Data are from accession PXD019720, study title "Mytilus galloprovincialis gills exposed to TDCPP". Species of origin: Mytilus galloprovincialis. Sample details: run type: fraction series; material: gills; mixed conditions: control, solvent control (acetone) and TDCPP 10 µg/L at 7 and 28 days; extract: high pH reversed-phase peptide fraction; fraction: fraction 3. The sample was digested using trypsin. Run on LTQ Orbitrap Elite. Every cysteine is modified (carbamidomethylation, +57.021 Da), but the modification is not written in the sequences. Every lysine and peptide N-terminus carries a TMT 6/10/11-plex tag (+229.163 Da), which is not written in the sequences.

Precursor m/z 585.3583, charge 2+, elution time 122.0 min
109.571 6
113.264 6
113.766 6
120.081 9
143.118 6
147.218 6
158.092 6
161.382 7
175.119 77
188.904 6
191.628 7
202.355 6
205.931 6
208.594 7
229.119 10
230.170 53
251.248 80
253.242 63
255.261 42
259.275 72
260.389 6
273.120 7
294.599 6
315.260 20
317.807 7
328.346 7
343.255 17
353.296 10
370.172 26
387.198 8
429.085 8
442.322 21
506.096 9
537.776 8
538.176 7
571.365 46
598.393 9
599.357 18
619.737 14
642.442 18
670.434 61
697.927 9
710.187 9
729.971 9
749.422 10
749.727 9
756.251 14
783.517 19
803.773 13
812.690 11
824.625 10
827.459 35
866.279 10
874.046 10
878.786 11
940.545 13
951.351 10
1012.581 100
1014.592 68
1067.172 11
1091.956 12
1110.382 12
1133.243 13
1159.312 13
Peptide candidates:
1) LVEVLPDR, almost certain, 99%
Chemical formula: C50[13C]4H93N12[15N]O15; Precursor error: +0.2 ppm; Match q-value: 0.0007; Species: Mytilus galloprovincialis; Neutral mass: 1168.702 Da
Peak labels:
| m/z | ion |
|---|---|
| 175.12 | y1 |
| 670.43 | b4 |
| 230.17 | whole tag |
| 571.37 | b3 |
| 827.46 | y7 |
| 370.17 | y3-NH3 |
| 442.32 | b2 |
| 315.26 | a1 |
| 783.52 | b5 |
| 642.44 | a4 |
| 599.36 | y5 |
| 343.26 | b1 |
| 387.20 | y3 |
| 273.12 | y2-NH3 |
| 158.09 | y1-NH3 |